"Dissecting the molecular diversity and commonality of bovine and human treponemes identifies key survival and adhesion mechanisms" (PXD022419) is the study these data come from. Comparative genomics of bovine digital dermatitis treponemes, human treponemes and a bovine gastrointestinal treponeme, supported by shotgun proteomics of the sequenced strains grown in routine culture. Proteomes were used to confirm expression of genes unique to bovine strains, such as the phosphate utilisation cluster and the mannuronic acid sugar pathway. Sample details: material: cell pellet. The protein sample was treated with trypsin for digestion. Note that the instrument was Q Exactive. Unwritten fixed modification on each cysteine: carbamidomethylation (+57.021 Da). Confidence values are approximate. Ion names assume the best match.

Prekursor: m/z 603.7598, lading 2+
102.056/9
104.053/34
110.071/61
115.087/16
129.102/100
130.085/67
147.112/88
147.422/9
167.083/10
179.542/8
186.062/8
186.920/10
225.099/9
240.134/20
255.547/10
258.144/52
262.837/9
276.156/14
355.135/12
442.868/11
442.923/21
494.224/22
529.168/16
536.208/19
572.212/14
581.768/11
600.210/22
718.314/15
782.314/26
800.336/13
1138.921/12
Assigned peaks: 129.10: y1-H2O, 147.11: y1, 130.09: y1-NH3, 110.07: Imm-H, 258.14: y2-H2O, 104.05: Imm-M, 782.31: b7-H2O, 494.22: y4, 600.21: b5, 536.21: b5-CH4SO, 529.17: b4, 276.16: y2, 572.21: a5, 800.34: b7, 102.06: Imm-E
Best candidate: M[Oxidation]EDHAISMEK
Reliability: 99%
Formula: C48H79N13O19S2 | Matched intensity: 75% | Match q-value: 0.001